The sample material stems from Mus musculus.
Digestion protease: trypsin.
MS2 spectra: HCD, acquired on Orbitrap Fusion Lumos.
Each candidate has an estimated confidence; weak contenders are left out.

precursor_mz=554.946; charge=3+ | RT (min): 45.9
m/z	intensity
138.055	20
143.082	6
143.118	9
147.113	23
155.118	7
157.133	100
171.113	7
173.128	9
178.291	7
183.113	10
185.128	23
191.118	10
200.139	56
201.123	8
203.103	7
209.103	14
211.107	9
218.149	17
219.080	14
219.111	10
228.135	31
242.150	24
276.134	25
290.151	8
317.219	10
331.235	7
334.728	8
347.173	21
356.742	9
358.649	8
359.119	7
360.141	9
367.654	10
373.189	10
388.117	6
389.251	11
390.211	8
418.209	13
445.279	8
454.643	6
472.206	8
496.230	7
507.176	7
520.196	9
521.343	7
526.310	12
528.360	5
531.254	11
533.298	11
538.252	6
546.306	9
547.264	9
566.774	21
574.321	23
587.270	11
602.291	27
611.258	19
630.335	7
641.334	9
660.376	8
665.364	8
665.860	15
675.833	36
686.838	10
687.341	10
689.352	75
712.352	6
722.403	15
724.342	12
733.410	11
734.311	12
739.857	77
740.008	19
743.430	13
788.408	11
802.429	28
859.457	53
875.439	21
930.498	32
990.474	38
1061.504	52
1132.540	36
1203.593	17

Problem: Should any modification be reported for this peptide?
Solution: Yes, report a diglycine remnant of ubiquitin on K14.

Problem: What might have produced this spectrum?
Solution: AIGAFAAADSFDHK[GG]K (0.98)

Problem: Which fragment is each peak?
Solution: 147.113 [y1] | 389.251 [y2] | 526.310 [y3] | 641.334 [y4] | 990.474 [y7] | 1061.504 [y8] | 531.254 [y8²⁺] | 1132.540 [y9] | 566.774 [y9²⁺] | 1203.593 [y10] | 602.291 [y10²⁺] | 675.833 [y11²⁺] | 739.857 [y13²⁺] | 185.128 [b2] | 242.150 [b3] | 788.408 [b9] | 875.439 [b10] | 157.133 [a2] | 276.134 [internal GAF] | 290.151 [internal AFA] | 347.173 [internal GAFA]
Likely also present: NLTEEM[Oxidation]AGLDENIAK [z=3] - 218.149 [y2] | 228.135 [b2] | 331.235 [y3] | 445.279 [y4] | 574.321 [y5] | 587.270 [b5] | 689.352 [y6] | 802.429 [y7] | 859.457 [y8]